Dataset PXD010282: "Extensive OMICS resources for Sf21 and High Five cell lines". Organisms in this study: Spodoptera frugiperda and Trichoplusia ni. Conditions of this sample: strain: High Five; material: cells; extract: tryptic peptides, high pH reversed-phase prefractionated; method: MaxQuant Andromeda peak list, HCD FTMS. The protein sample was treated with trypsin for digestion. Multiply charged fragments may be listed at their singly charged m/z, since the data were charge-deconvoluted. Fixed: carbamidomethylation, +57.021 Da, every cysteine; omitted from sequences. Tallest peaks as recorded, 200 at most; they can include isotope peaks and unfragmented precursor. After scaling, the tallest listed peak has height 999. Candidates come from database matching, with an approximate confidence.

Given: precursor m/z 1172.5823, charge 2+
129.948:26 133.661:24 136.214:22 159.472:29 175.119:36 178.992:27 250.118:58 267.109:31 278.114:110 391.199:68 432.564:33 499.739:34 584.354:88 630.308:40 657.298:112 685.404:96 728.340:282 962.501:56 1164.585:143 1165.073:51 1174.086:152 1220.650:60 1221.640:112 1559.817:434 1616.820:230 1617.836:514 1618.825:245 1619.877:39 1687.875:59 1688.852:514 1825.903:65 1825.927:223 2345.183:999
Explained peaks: y1 +R (175.119); y5 (584.354); y6 +T (685.404); y11 (1220.650); y14 +PEL (1559.817); y15 +G (1616.820); y16 +A (1687.875); b2 +NY (278.114); b3 +L (391.199); b5 +EH (657.298); b6 +A (728.340); a2 (250.118)
Ranked matches:
  NYLEHAGPELSTAFETPALQR, 90%
Modified residues: none | Chemical formula: C104H158N28O34 | Error: +0.2 ppm | Share of listed intensity explained: 33% | Backbone bonds with an ion: 9 of 20 | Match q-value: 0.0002 | Source protein: Pre-mRNA-splicing factor SPF27 (LOC113497179, A0A7E5VVN9) | Position in protein: 42-62 | Species: Trichoplusia ni | Neutral mass: 2343.150 Da